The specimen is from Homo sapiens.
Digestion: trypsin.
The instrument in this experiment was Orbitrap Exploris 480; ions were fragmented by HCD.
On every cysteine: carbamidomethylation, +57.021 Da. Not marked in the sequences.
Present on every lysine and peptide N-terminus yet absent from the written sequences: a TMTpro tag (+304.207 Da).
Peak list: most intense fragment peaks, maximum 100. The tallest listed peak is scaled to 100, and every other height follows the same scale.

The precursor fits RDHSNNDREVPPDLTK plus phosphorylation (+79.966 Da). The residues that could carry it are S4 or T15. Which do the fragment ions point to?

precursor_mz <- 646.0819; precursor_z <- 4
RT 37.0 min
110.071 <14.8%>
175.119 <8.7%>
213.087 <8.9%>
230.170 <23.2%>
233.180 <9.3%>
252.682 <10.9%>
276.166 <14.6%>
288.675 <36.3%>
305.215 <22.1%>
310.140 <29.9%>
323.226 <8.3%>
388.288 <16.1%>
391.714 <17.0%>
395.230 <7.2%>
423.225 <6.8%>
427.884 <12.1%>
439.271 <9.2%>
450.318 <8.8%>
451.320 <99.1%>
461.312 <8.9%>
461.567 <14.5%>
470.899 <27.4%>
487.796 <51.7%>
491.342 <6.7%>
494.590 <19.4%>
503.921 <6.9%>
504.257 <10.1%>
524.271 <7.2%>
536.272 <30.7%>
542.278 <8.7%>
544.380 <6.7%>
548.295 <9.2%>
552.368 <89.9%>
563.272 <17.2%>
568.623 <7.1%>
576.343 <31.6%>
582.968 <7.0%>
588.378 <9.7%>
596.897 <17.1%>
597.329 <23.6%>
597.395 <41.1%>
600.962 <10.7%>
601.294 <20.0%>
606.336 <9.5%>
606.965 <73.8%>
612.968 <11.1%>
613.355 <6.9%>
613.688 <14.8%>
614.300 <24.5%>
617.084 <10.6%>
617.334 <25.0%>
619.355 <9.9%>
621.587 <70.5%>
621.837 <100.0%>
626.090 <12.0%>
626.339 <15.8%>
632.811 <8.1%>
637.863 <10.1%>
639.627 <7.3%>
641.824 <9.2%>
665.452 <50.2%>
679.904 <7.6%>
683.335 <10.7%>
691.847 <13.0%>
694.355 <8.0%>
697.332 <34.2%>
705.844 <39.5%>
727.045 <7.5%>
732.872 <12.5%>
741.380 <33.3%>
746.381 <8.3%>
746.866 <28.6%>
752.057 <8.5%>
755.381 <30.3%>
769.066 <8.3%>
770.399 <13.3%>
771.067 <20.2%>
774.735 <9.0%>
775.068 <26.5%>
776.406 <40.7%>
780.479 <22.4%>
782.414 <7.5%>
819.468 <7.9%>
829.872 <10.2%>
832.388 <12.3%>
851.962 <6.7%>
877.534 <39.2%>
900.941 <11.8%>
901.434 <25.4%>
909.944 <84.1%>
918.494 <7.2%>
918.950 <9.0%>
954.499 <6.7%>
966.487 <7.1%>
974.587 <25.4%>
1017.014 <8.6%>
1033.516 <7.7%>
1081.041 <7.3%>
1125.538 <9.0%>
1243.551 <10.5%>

S4 bears the modification, and the peptide is RDHS(+79.97)NNDREVPPDLTK. There is a fit between y_6²⁺ at 487.796, y_2 at 552.368 and y_3 at 665.452 and S4, and none between y_6²⁺ at 487.796, y_2 at 552.368 and y_3 at 665.452 and T15.

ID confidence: 0.99
Annotation:
mz,ion
110.07,imm(H)
213.09,int PD
288.68,b_2²⁺
305.22,intact tag
310.14,int PPD
391.71,b_4-H3PO4²⁺
423.23,int EVPP
439.27,y_5²⁺
451.32,y_1
461.31,b_1
487.80,y_6²⁺
524.27,int PPDLT
552.37,y_2
563.27,b_7-H3PO4²⁺
576.34,b_2
621.59,prec-H3PO4⁴⁺
621.84,prec-H3PO4⁴⁺ iso1
639.63,b_13³⁺
641.82,prec-NH3⁴⁺
665.45,y_3
679.90,y_9²⁺
705.84,b_9-H3PO4²⁺
755.38,b_10-H3PO4²⁺
780.48,y_4
877.53,y_5
909.94,b_13-H3PO4²⁺
954.50,y_14-H3PO4²⁺
966.49,b_14-H3PO4²⁺
974.59,y_6
1017.01,b_15-H3PO4²⁺
1125.54,b_7-H3PO4